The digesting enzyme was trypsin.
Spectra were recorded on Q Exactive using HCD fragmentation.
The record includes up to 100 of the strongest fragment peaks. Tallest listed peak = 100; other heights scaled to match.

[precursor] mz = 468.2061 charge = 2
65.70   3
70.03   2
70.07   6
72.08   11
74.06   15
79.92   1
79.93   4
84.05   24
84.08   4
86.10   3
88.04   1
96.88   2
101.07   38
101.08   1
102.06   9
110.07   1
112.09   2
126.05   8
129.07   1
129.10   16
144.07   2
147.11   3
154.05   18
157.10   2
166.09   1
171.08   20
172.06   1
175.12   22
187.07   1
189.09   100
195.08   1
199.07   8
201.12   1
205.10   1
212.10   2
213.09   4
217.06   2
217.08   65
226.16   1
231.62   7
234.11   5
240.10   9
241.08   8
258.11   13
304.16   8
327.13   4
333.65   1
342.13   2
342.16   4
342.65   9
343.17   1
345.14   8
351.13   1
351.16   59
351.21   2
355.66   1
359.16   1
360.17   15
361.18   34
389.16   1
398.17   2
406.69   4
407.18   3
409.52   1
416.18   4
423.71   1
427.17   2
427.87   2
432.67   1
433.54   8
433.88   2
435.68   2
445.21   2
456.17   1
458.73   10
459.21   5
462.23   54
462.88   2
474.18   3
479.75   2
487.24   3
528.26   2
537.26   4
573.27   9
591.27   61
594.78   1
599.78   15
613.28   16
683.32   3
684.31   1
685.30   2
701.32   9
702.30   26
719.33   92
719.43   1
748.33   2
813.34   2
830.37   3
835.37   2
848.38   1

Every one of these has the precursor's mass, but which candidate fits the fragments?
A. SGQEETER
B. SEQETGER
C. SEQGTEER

B
How many b and y ions match? 3 for A, 12 for B and 8 for C.

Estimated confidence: 99%
Assigned peaks: {"175.12": "y1", "304.16": "y2", "361.18": "y3", "462.23": "y4", "231.62": "y4(2+)", "591.27": "y5", "719.33": "y6", "360.17": "y6(2+)", "848.38": "y7", "217.08": "b2", "345.14": "b3", "474.18": "b4", "445.21": "y4-NH3", "573.27": "y5-H2O", "701.32": "y6-H2O", "702.30": "y6-NH3", "351.16": "y6-H2O(2+)", "830.37": "y7-H2O", "416.18": "y7-NH3(2+)", "199.07": "b2-H2O", "327.13": "b3-H2O", "456.17": "b4-H2O", "189.09": "a2", "187.07": "int. GE", "240.10": "int. EQ-H2O", "258.11": "int. EQ", "359.16": "int. QET", "74.06": "imm. T", "84.05": "imm. E-H2O", "101.07": "imm. Q", "102.06": "imm. E", "112.09": "imm. R-NH3"}